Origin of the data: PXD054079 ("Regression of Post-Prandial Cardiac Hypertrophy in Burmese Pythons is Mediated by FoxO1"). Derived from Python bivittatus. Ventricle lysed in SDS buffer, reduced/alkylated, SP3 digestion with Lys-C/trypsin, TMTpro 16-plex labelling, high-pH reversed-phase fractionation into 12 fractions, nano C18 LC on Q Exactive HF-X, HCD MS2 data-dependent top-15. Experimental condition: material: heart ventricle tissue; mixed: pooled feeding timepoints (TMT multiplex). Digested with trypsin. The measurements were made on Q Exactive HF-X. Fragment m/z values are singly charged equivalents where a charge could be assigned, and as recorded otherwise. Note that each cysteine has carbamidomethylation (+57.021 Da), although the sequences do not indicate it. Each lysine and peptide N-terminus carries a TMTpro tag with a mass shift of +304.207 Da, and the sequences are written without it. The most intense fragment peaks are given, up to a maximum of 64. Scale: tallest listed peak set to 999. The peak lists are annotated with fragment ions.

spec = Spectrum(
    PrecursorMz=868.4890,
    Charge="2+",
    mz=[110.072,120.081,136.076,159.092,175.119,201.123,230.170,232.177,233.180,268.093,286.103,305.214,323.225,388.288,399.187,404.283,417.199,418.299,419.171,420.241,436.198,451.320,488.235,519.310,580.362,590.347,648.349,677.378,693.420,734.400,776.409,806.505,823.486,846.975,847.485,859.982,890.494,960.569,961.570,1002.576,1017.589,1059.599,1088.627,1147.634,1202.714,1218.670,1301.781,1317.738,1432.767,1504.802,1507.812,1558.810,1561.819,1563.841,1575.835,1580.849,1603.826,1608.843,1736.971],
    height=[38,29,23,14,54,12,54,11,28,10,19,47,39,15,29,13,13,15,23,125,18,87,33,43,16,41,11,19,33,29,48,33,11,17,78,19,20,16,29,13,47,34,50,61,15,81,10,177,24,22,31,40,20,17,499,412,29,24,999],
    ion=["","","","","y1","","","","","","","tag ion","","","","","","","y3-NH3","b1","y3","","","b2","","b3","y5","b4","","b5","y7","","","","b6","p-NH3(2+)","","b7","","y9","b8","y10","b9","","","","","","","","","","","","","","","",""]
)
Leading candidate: DVASGLIGALVTCR
Conf.: 99%
Formula: C68[13C]7H131N19[15N]2O23S
Intensity explained: 19%
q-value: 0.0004
Protein match: Ceruloplasmin-like (LOC103065273, A0A9F2RBC3)
Residues: 190-203
Measured neutral mass: 1734.963 Da